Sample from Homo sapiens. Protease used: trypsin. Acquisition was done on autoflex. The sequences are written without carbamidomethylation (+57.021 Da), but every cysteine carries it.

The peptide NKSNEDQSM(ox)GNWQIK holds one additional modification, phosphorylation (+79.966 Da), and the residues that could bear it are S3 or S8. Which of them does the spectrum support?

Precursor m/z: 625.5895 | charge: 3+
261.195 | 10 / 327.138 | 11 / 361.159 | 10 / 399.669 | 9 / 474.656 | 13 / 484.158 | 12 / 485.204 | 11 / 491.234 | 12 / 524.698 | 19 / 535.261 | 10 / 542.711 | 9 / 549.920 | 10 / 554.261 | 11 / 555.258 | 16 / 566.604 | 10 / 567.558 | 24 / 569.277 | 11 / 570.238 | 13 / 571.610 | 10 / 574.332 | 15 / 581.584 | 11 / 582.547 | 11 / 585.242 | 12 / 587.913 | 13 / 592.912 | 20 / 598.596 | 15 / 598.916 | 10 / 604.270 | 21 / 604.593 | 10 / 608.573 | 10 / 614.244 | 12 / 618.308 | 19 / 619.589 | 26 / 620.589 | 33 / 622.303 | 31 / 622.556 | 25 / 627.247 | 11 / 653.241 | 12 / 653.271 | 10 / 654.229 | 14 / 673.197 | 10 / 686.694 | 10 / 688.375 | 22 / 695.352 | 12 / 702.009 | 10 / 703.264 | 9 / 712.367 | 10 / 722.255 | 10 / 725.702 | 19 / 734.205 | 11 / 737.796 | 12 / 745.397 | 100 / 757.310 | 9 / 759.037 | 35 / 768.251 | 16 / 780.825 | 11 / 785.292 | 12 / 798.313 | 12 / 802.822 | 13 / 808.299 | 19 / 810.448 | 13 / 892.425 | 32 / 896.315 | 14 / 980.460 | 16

For b5 at 653.241, b6 at 768.251 and b7 at 896.315, S3 gives a match and placement on S8 gives none. The modification sits at S3, so the peptide is NKS(ph)NEDQSM(ox)GNWQIK.

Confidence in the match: 99%
Peak labels: {"574.332": "y4", "688.375": "y5", "745.397": "y6", "892.425": "y7", "554.261": "y9++", "653.241": "b5", "768.251": "b6", "896.315": "b7", "808.299": "b13++", "555.258": "b5-H3PO4", "399.669": "b7-H3PO4++", "619.589": "parent-H2O+++"}